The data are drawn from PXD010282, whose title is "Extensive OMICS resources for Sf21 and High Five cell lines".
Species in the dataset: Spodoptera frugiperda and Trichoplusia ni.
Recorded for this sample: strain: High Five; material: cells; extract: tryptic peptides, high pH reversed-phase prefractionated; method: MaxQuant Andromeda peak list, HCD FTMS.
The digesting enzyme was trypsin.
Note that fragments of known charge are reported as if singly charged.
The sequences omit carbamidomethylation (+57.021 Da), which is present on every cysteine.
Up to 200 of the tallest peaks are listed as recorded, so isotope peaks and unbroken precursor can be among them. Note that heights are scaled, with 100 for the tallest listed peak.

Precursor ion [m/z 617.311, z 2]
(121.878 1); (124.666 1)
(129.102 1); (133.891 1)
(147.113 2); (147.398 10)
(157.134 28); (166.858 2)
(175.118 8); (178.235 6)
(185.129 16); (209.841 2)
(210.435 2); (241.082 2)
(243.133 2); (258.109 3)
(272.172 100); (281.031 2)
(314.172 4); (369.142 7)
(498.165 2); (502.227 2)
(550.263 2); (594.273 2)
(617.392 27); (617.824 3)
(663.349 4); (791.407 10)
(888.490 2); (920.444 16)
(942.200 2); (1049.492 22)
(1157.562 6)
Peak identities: a2 157.134, y1 175.118, b2 185.129, internal-LE 243.133, internal-EQ 258.109, y2 272.172, b3 314.172, y4 550.263, y5 663.349, y6 791.407, y7 920.444, y8 1049.492
Peptide: ALEEQLYDPR
Estimated probability: 99%
Lower-ranked matches: none in contention
PTMs: none
Formula: C54H84N14O19
Calculated mass: 1232.6037 Da
Explained intensity: 71%
Bond coverage: 7 of 9
From protein: Rho-associated protein kinase let-502 (LOC113493196, A0A7E5VF05)
Protein's organism: Trichoplusia ni